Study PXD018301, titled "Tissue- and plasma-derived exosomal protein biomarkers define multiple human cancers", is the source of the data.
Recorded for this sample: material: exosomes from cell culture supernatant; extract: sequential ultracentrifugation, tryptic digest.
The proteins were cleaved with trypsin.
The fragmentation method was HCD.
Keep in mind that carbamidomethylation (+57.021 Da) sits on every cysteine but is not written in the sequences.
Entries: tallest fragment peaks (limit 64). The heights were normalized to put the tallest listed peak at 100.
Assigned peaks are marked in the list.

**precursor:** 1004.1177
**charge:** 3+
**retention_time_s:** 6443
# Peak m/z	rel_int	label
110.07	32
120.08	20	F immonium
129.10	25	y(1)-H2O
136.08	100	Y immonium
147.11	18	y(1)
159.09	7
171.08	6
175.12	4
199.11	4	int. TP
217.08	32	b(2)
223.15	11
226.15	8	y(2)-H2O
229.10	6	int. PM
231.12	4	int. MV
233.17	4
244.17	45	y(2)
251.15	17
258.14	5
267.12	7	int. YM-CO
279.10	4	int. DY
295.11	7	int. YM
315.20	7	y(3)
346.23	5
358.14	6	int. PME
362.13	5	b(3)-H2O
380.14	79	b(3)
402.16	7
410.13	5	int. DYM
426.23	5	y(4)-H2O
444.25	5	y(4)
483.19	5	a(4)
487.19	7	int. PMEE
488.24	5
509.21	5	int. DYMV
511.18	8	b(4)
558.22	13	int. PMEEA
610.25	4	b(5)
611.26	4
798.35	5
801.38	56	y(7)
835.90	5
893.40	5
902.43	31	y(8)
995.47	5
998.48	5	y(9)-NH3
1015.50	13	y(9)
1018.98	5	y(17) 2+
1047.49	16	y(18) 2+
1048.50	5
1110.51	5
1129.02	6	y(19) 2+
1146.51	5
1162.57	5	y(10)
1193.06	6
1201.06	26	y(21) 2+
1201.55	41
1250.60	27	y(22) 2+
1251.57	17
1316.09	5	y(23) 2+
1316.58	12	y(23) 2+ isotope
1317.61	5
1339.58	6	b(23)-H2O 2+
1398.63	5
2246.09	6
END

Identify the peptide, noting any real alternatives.
TDYMVGSYGPRAEEYEFLTPMEEAPK, probability 99%

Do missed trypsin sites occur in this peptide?
1 in total, after R11.

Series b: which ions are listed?
b2, b3, b4 and b5.

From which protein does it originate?
Rho GDP-dissociation inhibitor 1 (Arhgdia, Q99PT1, Mus musculus), residues 142 to 167.